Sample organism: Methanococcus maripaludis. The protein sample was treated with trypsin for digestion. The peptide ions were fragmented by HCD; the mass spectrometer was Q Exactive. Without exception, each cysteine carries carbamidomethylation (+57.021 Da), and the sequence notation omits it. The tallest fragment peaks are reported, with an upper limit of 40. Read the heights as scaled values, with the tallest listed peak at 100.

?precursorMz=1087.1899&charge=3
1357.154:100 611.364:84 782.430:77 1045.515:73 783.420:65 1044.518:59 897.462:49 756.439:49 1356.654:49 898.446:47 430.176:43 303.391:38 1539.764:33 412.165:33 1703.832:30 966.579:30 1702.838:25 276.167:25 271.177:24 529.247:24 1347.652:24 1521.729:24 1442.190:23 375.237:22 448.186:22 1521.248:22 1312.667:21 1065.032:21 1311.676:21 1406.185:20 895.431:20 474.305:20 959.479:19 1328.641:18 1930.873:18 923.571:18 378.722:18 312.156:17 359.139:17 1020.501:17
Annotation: 276.167 [y2] | 359.139 [b4-H2O] | 375.237 [y3] | 430.176 [b5-H2O] | 448.186 [b5] | 474.305 [y4] | 529.247 [b6-H2O] | 611.364 [y5] | 782.430 [y7] | 897.462 [y8] | 1020.501 [y20²⁺] | 1044.518 [y9] | 1045.515 [y9 iso1] | 1311.676 [y12] | 1347.652 [y26-H2O²⁺] | 1356.654 [y26²⁺] | 1357.154 [y26²⁺ iso1] | 1406.185 [y27²⁺] | 1539.764 [y16] | 1702.838 [y17] | 1703.832 [y17 iso1]
Peptide call: SMGTAVGFSFFSHSIYGGGGPGIFN[+0.9840]GNHVVTR via the M+1 peak, probability 0.80; else SMGTAVGFSFFSHSIYGGGGPGIFNGN[+0.9840]HVVTR via the M+1 peak, probability 0.05